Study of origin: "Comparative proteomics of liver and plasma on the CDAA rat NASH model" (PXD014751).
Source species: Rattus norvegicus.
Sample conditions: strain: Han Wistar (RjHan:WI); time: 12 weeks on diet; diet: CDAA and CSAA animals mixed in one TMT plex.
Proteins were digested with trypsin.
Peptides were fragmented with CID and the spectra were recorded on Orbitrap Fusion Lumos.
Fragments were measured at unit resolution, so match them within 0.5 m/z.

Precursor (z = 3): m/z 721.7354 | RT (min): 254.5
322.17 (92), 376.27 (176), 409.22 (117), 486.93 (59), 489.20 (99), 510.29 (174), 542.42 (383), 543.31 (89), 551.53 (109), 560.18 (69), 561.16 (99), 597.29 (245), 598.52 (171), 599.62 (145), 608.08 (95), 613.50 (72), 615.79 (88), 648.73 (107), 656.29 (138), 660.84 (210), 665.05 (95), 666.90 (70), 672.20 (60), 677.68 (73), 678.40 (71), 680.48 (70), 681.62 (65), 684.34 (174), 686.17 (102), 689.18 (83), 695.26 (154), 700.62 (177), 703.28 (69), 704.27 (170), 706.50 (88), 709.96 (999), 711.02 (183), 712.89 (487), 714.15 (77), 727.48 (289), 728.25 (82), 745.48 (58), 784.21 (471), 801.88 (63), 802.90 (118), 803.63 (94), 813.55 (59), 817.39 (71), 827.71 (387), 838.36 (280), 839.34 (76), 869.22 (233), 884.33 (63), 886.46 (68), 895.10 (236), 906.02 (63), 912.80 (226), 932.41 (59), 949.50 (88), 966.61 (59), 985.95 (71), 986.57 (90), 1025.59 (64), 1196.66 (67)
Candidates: {"[TMT6plex]-NVVASLAQALQELSTSFR": "99%"}
Mods: a TMT 6/10/11-plex tag on the N-terminus; Molecular formula: C92[13C]4H160N25[15N]O30; Calculated monoisotopic mass: 2162.1898 Da; Precursor mass error: -2.5 ppm; Intensity explained: 29%; Bond coverage: 8 of 17; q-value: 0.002; Protein's organism: Rattus norvegicus; Precursor neutral mass: 2162.184 Da; Residues the ladder does not order: N1-A4, S5-L6, A7-L10, Q11-E12, F17-R18
Explained peaks: 322.17 = y2, 409.22 = y3, 510.29 = y4, 542.42 = b9 2+ or b3, 597.29 = y5, 613.50 = b4, 666.90 = y12-H2O 2+, 727.48 = b12 2+, 784.21 = b13 2+, 813.55 = b6, 827.71 = b14 2+, 869.22 = b15-H2O 2+, 949.50 = y8-H2O, 1196.66 = b10